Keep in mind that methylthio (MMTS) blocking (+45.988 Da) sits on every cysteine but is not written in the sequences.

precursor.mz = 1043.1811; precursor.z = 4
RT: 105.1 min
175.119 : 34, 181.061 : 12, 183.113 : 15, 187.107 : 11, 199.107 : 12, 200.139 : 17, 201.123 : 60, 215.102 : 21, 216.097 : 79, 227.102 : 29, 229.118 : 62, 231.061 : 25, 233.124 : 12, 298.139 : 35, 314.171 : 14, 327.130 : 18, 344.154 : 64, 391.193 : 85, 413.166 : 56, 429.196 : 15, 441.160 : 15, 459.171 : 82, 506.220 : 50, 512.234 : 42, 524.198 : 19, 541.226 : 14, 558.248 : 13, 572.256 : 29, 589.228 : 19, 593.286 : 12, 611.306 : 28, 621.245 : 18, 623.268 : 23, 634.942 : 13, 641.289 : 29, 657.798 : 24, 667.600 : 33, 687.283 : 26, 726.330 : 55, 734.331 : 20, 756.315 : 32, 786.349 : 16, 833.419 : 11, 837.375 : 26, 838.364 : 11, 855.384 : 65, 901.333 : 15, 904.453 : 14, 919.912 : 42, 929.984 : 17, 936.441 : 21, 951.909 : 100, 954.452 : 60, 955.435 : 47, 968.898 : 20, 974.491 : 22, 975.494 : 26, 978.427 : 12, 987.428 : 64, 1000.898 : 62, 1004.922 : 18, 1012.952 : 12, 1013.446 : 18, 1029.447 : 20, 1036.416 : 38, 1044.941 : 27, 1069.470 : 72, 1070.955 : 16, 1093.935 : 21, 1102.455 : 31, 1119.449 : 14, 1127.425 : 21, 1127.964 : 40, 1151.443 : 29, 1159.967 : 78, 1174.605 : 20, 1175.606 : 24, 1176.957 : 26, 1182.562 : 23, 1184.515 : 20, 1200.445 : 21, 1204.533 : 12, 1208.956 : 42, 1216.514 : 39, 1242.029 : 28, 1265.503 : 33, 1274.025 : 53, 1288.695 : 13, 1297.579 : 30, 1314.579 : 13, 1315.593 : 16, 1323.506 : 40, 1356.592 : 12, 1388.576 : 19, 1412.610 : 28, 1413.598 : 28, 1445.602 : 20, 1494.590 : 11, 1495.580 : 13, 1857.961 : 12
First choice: SQQPEADVVDIDDLDLDDDAPQTM[+15.9949]DERPES[+79.9663]IDDSER
Match confidence: almost certain
Modified residues: oxidation on M24 and phosphorylation on S30
Chemical formula: C164H258N45O78PS
Calculated mass: 4168.7064 Da
Precursor error: -2.7 ppm
Matched intensity: 72%
Protein's organism: Marchantia polymorpha
Precursor neutral mass: 4168.695 Da
Identified fragments:
mz,ion
175.119,y_1
391.193,y_3
506.220,y_4
621.245,y_5
734.331,y_6
901.333,y_7
1127.425,y_9
1000.898,y_16++
667.600,y_16+++
1036.416,y_17++
1093.935,y_18++
1151.443,y_19++
1208.956,y_20++
1265.503,y_21++
1494.590,y_25++
216.097,b_2
344.154,b_3
641.289,b_6
756.315,b_7
855.384,b_8
954.452,b_9
1069.470,b_10
1182.562,b_11
1297.579,b_12
1412.610,b_13
1029.447,y_9-H3PO4
1314.579,y_11-H3PO4
657.798,y_11-H3PO4++
951.909,y_16-H3PO4++
968.898,y_16-CH4SO++
987.428,y_17-H3PO4++
1044.941,y_18-H3PO4++
1102.455,y_19-H3PO4++
1119.449,y_19-CH4SO++
1159.967,y_20-H3PO4++
1176.957,y_20-CH4SO++
1200.445,y_20-NH3++
1216.514,y_21-H3PO4++
1274.025,y_22-H3PO4++
1445.602,y_25-H3PO4++
327.130,b_3-NH3
837.375,b_8-H2O
838.364,b_8-NH3
936.441,b_9-H2O
187.107,internal DV-CO
199.107,internal PE-CO
201.123,internal DI-CO
215.102,internal DV
227.102,internal PE
229.118,internal DI
231.061,internal DD
298.139,internal PEA
314.171,internal DVV
413.166,internal PEAD
429.196,internal DVVD
459.171,internal DIDD
512.234,internal PEADV
589.228,internal PQTM[+15.9949]D
611.306,internal PEADVV
1315.593,y_11-H3PO4 13C

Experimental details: Sample organism: Marchantia polymorpha. Digest: trypsin. Spectra were acquired by HCD fragmentation; the instrument was Orbitrap Exploris 480.